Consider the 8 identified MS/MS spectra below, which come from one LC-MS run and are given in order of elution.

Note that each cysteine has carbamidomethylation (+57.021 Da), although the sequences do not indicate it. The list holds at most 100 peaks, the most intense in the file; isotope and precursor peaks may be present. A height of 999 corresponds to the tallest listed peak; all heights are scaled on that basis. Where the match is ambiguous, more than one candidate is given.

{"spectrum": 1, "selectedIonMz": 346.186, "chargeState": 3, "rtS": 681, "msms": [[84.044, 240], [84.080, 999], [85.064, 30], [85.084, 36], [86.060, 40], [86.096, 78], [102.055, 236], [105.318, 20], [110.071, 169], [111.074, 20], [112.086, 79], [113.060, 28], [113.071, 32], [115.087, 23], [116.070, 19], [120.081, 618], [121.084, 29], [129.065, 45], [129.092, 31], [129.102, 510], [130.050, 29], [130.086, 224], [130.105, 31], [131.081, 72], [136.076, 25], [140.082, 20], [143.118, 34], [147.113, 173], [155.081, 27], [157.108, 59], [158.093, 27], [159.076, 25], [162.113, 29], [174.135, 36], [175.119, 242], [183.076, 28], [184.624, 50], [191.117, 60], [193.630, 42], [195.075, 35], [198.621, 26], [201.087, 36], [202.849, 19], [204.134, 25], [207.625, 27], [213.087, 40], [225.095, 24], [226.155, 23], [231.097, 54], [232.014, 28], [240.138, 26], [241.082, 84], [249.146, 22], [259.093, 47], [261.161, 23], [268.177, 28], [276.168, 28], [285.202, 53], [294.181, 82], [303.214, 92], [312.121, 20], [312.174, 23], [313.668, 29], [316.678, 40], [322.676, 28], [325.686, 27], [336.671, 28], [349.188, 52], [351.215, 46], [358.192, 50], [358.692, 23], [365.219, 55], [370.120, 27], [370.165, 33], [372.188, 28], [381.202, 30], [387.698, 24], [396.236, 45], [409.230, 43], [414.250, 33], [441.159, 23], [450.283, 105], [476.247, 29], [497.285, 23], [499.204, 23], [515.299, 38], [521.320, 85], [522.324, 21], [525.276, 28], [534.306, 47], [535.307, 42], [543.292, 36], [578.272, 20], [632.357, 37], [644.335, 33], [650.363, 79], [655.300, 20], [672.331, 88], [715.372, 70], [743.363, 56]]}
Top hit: RKEEEAFK [0.99]
PTMs: none | Monoisotopic mass: 1035.5349 Da
Identified fragments:
immonium K-NH3	84.080
immonium F	120.081
y1-H2O	129.102
immonium E-H2O	84.044
immonium E	102.055
y1-NH3	130.086
y1	147.113
b5	672.331
y2	294.181
immonium R-NH3	112.086
a6	715.372
b6	743.363
y3	365.219
b2	285.202
b3-H2O	396.236
b4	543.292
immonium K-NH3 M+1	85.084
a5	644.335
b3	414.250
y1-H2O M+1	130.105
y4-H2O	476.247
immonium F M+1	121.084
y2-H2O	276.168
b4-H2O	525.276
b2-NH3	268.177
b6++	372.188
b5++	336.671
b3++	207.625
b3-H2O++	198.621
b5-NH3	655.300

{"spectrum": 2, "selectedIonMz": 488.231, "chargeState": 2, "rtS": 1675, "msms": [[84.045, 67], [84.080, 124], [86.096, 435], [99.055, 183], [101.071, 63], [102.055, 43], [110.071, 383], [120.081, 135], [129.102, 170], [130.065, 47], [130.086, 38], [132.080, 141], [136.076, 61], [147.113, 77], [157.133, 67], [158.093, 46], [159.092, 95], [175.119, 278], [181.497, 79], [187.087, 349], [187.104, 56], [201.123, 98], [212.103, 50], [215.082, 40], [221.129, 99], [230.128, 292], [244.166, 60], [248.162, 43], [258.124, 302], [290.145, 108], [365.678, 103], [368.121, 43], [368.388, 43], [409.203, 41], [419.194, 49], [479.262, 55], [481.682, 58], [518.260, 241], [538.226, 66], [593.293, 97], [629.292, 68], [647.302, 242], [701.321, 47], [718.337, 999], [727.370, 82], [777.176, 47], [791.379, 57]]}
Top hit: AWAEVEDR [0.99]
PTMs: none | Monoisotopic mass: 974.4458 Da
Identified fragments:
y6	718.337
b2	258.124
a2	230.128
y1	175.119
y5	647.302
y4	518.260
y2	290.145
immonium W	159.092
y5-H2O	629.292
immonium E-H2O	84.045
y3	419.194
y6-NH3	701.321
y1-NH3	158.093
immonium E	102.055

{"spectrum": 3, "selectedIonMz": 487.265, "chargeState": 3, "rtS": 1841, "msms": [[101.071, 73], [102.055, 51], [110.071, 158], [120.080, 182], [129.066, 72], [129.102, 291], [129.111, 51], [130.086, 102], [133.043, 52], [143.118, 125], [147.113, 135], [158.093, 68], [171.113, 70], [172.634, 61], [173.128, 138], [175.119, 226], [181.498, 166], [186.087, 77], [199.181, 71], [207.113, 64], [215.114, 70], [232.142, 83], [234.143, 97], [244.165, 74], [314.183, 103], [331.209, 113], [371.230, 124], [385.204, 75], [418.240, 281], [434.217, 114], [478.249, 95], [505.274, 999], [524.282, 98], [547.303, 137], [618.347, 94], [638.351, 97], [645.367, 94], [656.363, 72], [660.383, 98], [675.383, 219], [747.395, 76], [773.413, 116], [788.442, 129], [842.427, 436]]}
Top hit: KLEPTSEGISSVGR [0.99]
PTMs: none | Monoisotopic mass: 1458.7678 Da
Identified fragments:
y5	505.274
b8	842.427
y4	418.240
y1	175.119
y7	675.383
internal-GI-CO	143.118
b3	371.230
y3	331.209
y3-NH3	314.183
b6-H2O	638.351
y2	232.142
b6	656.363
internal-GI	171.113
y2-NH3	215.114
y1-NH3	158.093
immonium E	102.055
Likely also present: GQQIICVR/2 at m/z 487.27, with b2 186.087, y3 434.217, y4 547.303, y5 660.383, y6 788.442

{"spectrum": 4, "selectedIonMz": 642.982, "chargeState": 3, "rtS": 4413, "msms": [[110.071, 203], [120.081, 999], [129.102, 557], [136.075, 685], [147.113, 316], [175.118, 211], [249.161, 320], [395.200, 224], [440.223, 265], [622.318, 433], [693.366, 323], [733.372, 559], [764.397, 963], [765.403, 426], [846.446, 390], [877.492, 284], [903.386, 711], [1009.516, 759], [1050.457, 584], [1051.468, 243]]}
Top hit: SGHIDYTEFIAATMDKK [0.90]
PTMs: none | Monoisotopic mass: 1925.9193 Da
Identified fragments:
immonium F	120.081
y7	764.397
b8	903.386
immonium Y	136.075
b9	1050.457
y1-H2O	129.102
y5	622.318
y7 M+1	765.403
y6	693.366
y1	147.113
y8	877.492
b9 M+1	1051.468
b4	395.200
immonium H	110.071

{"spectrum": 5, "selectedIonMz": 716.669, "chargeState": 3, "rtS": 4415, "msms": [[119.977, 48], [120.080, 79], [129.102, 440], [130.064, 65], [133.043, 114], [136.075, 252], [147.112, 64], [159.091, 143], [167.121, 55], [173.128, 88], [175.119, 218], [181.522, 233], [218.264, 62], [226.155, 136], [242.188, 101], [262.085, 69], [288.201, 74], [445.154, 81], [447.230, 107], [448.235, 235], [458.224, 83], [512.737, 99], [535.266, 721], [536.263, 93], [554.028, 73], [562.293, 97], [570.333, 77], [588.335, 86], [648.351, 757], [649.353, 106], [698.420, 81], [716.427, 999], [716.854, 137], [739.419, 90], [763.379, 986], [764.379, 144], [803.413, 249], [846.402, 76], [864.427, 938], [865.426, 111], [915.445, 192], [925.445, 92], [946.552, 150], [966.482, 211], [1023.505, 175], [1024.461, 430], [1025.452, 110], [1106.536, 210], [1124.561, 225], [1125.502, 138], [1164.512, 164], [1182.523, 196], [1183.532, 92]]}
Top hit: LKVEM[Oxidation]WYGTCTDLSCIR [0.98]
PTMs: oxidation on M5 | Monoisotopic mass: 2146.9850 Da
Identified fragments:
y6	763.379
y7	864.427
y5	648.351
y4	535.266
y8	1024.461
immonium Y	136.075
b6	803.413
y3	448.235
b9	1124.561
y1	175.119
b7	966.482
b9-H2O	1106.536
y10	1182.523
b8	1023.505
y10-H2O	1164.512
y6 M+1	764.379
immonium W	159.091
y9	1125.502
immonium C(cam)	133.043
y7 M+1	865.426
y5 M+1	649.353
b2	242.188
y8++	512.737
y10 M+1	1183.532
b6-CH4SO	739.419
y7-H2O	846.402
y2	288.201
internal-TC	262.085

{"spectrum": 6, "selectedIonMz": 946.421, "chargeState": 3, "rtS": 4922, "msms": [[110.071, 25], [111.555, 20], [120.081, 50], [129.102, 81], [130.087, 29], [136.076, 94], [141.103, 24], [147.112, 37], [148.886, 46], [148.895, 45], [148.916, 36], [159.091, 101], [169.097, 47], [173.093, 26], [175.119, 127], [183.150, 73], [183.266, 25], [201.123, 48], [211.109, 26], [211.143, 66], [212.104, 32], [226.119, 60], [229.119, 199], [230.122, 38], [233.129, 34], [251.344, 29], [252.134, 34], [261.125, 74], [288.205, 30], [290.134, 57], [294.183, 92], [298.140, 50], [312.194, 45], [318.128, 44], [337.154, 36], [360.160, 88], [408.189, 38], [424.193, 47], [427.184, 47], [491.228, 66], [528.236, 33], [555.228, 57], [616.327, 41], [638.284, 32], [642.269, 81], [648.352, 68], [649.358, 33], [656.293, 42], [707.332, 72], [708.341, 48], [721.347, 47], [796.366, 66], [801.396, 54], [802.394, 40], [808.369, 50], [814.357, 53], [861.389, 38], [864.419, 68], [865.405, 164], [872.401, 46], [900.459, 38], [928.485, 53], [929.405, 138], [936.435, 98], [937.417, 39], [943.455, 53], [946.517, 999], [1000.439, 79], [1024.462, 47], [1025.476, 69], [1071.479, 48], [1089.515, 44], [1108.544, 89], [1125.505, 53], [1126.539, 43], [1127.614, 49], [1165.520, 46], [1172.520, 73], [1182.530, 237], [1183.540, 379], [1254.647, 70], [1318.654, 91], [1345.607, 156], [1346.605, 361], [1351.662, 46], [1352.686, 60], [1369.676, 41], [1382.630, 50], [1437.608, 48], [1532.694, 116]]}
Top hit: MSPYYPAEETGASAPLTAAGSMVM[Oxidation]GGM[Oxidation]K [0.85]
PTMs: oxidation on M24 and oxidation on M27 | Monoisotopic mass: 2836.2428 Da
Identified fragments:
y9	929.405
y10-CH4SO	936.435
immonium Y	136.076
y14-CH4SO	1318.654
b5	642.269
y1-H2O	129.102
y10	1000.439
y12	1172.520
y5	555.228
y14	1382.630
b14-H2O	1437.608
y11	1071.479
y7-CH4SO	721.347
y23-H2O++	1089.515
y4	408.189
y1	147.112
y1-NH3	130.087
Likely also present: VEMWYGTCTDLSCIR/2 at m/z 945.91, with y1 175.119, b2 229.119, y2 288.205, b3 360.160, y5 648.352, y8 1024.462, y9 1125.505, y10 1182.530

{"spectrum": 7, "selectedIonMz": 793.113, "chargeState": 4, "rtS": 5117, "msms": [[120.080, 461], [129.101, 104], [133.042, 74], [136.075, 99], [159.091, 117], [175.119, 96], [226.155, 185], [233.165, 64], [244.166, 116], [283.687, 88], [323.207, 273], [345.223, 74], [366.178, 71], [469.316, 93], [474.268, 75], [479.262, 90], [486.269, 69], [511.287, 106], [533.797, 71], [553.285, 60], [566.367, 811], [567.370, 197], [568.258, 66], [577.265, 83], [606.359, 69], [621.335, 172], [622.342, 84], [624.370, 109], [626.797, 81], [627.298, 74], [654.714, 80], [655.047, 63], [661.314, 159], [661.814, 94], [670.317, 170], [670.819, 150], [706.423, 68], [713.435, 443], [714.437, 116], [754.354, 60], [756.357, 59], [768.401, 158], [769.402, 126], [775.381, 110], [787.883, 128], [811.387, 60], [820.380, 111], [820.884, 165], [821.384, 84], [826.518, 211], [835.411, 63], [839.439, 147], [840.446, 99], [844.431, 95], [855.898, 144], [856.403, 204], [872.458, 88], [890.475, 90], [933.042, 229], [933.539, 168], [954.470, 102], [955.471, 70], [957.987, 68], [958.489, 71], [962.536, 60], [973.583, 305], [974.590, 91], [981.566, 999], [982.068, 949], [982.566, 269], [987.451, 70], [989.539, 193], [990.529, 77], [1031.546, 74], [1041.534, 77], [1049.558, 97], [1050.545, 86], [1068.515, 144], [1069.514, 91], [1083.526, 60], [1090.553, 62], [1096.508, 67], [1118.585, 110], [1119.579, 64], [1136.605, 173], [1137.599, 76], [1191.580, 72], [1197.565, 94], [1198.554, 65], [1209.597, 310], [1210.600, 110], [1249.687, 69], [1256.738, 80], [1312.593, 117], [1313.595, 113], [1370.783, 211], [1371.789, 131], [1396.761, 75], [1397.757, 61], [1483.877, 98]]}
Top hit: TGTHRPEETGSVSWNAFDENDAFFEAVR [0.99]
PTMs: none | Monoisotopic mass: 3168.4173 Da
Identified fragments:
immonium F	120.080
b16++ M+1	856.403
y5	621.335
b13++	670.317
b15++ M+1	820.884
b13-H2O++	661.314
y6	768.401
b13++ M+1	670.819
y7	839.439
b16++	855.898
y9	1068.515
y6 M+1	769.402
y11	1312.593
immonium W	159.091
y11 M+1	1313.595
b15++	820.380
y8	954.470
y7 M+1	840.446
y1	175.119
y10	1197.565
b13-H2O++ M+1	661.814
y9 M+1	1069.514
b15++ M+2	821.384
y5 M+1	622.342
b11++	577.265
b12++	626.797
y4	474.268
y3	345.223
b12++ M+1	627.298
y8 M+1	955.471
b11-H2O++	568.258
b5	553.285
b14-H2O++	754.354

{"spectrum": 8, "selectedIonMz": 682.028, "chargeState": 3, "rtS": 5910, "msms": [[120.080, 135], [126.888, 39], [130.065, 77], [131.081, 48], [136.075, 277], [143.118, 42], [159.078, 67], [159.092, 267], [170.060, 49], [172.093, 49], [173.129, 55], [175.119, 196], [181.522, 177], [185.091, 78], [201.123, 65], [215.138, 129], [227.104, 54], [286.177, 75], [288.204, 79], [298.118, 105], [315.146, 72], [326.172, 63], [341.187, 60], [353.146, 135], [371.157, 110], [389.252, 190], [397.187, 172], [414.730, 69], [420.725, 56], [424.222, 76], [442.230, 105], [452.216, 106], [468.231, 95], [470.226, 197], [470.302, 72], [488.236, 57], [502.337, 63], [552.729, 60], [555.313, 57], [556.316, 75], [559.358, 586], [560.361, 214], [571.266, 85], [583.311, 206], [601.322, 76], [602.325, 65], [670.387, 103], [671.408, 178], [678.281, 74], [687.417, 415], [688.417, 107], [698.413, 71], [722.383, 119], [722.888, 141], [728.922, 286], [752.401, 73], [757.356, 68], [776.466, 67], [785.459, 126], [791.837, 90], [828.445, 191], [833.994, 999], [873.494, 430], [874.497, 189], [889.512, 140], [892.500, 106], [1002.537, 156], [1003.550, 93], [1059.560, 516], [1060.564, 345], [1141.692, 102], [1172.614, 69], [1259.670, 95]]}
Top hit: ETGTVLPSSLGEWQGLTLR [0.99]
PTMs: none | Monoisotopic mass: 2043.0637 Da
Identified fragments:
y5	559.358
y9	1059.560
y7	873.494
y6	687.417
y9 M+1	1060.564
immonium W	159.092
y5 M+1	560.361
b6-H2O	583.311
b5-H2O	470.226
y1	175.119
y3	389.252
y7 M+1	874.497
y8	1002.537
y13++ M+1	722.888
internal-LT	215.138
y13++	722.383
b4-H2O	371.157
y6 M+1	688.417
internal-PSSLG	442.230
y6-NH3	670.387
y11	1259.670
y2	288.204
internal-PS	185.091
b6	601.322
internal-WQ	315.146
internal-TG	159.078
internal-TV	201.123
y4	502.337
b5	488.236
internal-TV-CO	173.129
internal-TG-CO	131.081

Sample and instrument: Biological source: Toxoplasma gondii ME49. The sample: strain: ME49; extract: in-gel tryptic digest. The enzyme used for digestion was trypsin. Mass spectrometer: Orbitrap Eclipse.